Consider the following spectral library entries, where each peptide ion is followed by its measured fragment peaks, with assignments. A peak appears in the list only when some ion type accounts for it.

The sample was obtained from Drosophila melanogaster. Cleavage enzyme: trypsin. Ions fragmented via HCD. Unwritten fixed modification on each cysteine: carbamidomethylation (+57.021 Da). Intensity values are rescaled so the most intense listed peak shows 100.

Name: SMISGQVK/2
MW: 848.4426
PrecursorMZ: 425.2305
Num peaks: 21
101.072 13 immonium Q
104.054 6 immonium M
129.103 24 y1-H2O
130.087 9 y1-NH3
147.113 17 y1
158.093 4 internal GQ-CO
173.129 3 internal IS-CO
183.114 3 internal IS-H2O
186.088 5 internal GQ
191.086 89 a2
201.124 24 internal IS
219.081 40 b2
246.182 13 y2
273.120 22 internal SGQ
372.189 13 internal SGQV
386.206 10 internal ISGQ
431.263 19 y4
518.296 85 y5
613.368 3 y6-H2O
631.380 100 y6
762.418 3 y7
Confidence: firm

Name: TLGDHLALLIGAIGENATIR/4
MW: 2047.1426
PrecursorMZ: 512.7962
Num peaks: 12
175.120 35 y1
187.145 38 a2
389.251 37 y3
460.291 21 y4
574.333 64 y5
703.375 27 y6
743.372 20 y7-NH3
760.398 100 y7
821.456 33 b8
873.491 18 y8
934.537 78 b9
1104.661 27 b11
Confidence: firm

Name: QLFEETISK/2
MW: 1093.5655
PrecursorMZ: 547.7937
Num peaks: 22
101.072 10 a1
120.082 100 immonium F
129.103 36 y1-H2O
130.087 16 y1-NH3
147.113 22 y1
214.156 29 a2
216.135 6 y2-H2O
224.140 17 b2-H2O
225.125 6 b2-NH3
234.146 37 y2
242.151 58 b2
347.231 8 y3
372.193 6 b3-NH3
448.278 17 y4
507.212 6 internal FEET
538.787 13 precursor-H2O(2+)
577.321 21 y5
629.297 6 b5-H2O
688.354 8 y6-H2O
706.364 28 y6
730.345 13 b6-H2O
853.434 41 y7
Confidence: firm

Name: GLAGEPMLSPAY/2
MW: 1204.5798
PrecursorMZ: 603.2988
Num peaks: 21
102.056 13 immonium E
136.076 62 immonium Y
143.119 62 a2
171.114 65 b2
182.082 75 y1
242.151 37 b3
253.119 24 y2
256.130 30 internal SPA
258.109 16 internal AGE
299.172 19 b4
342.185 33 internal PML
350.173 100 y3
400.220 26 a5
410.205 17 b5-H2O
428.216 13 b5
429.218 34 internal PMLS
437.205 42 y4
656.305 15 b7
769.395 21 b8
778.385 29 y7
838.412 12 b9-H2O
Confidence: firm